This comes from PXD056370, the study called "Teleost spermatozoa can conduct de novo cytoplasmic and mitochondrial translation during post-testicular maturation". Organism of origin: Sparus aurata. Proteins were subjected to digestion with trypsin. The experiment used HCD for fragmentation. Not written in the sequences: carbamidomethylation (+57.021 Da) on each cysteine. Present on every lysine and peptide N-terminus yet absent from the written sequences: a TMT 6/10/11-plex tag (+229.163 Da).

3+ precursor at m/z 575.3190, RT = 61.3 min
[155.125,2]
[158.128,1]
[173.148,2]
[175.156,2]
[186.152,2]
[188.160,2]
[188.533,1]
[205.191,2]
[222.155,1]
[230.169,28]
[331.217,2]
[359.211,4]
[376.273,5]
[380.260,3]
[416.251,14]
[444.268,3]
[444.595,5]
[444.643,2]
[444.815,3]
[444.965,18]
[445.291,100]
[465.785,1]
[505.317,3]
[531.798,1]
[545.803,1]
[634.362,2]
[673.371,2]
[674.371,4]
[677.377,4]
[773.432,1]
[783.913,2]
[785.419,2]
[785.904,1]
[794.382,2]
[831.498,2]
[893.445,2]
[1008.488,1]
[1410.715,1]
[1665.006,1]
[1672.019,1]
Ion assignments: [(376.27, "y1"), (505.32, "y2"), (634.36, "y3"), (794.38, "y4"), (893.45, "y5"), (1008.49, "y6"), (359.21, "b1"), (831.50, "b3"), (416.25, "b3++"), (465.79, "b4++"), (545.80, "b5++"), (674.37, "y7-H2O++"), (331.22, "a1"), (230.17, "tag ion")]
Match: EKDVCEEK, probability 99%
Formula: C65[13C]12H129N14[15N]3O24S
Calculated monoisotopic mass: 1722.9431 Da
Matched intensity: 30%
Source protein: Dynein, axonemal, intermediate chain 2b (dnai2b, A0A671WXN0)
Residues: 574-581
Organism: Sparus aurata